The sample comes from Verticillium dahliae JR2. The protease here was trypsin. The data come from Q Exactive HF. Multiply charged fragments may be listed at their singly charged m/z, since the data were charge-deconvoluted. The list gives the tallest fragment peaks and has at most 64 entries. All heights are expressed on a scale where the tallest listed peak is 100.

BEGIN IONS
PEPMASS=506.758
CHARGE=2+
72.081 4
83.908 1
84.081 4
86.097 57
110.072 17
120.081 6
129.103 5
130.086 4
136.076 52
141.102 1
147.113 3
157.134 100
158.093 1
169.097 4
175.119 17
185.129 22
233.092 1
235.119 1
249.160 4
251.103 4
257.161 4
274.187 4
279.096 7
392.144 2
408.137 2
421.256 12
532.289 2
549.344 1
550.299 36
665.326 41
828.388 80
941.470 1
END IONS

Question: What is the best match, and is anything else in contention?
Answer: ALYDEFVR, secure, 99%

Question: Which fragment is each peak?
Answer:
  72.081 Imm-V
  86.097 Imm-L/I
  120.081 Imm-F
  136.076 Imm-Y
  157.134 a2
  158.093 y1-NH3
  175.119 y1
  185.129 b2
  251.103 int. YD-CO
  257.161 y2-NH3
  274.187 y2
  279.096 int. YD
  392.144 int. DEF
  408.137 int. YDE
  421.256 y3
  532.289 y4-H2O
  550.299 y4
  665.326 y5
  828.388 y6
  941.470 y7

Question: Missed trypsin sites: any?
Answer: No missed sites.